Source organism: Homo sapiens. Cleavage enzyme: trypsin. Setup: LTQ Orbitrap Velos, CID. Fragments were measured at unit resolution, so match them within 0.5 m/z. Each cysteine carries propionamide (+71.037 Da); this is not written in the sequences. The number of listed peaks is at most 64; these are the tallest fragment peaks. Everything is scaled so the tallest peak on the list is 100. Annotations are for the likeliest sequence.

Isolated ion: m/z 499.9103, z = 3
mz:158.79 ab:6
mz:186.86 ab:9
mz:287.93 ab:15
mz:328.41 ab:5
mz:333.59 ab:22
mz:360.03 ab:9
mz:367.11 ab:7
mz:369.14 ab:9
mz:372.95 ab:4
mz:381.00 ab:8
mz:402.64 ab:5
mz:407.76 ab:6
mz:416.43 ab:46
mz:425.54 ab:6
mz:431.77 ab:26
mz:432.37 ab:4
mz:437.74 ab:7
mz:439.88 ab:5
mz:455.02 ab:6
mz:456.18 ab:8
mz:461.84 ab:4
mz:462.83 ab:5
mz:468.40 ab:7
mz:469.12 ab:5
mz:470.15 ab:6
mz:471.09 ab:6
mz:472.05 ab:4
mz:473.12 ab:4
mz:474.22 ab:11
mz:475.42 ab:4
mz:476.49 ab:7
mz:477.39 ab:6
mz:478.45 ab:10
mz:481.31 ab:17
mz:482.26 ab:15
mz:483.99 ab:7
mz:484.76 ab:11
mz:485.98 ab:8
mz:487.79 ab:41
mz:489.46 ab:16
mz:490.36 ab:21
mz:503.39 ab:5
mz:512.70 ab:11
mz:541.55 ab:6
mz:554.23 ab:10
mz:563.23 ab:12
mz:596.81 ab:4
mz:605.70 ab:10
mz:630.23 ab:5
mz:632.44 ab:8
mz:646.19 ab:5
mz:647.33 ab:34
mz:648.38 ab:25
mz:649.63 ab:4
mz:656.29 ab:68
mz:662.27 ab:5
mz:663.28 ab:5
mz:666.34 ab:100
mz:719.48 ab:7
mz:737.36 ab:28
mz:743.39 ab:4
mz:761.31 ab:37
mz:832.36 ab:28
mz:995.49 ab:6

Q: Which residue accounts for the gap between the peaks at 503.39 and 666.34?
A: The two peaks differ by 162.95; this matches tyrosine (Y), residue mass 163.06.

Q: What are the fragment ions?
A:
y5++	333.59
y6++	369.14
y3 or b7++	416.43
b4-H2O	456.18
b4	474.22
b8-H2O++	489.46
y4	503.39
y8++	512.70
y9-H2O++	554.23
y9++	563.23
b10++	605.70
b5-H2O	630.23
y10-H2O++	647.33
y10++	656.29
b11++	662.27
y5	666.34
y6	737.36
b6	761.31
b7	832.36
b8	995.49

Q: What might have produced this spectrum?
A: GEWTCIAYSQLR (confidence 99%)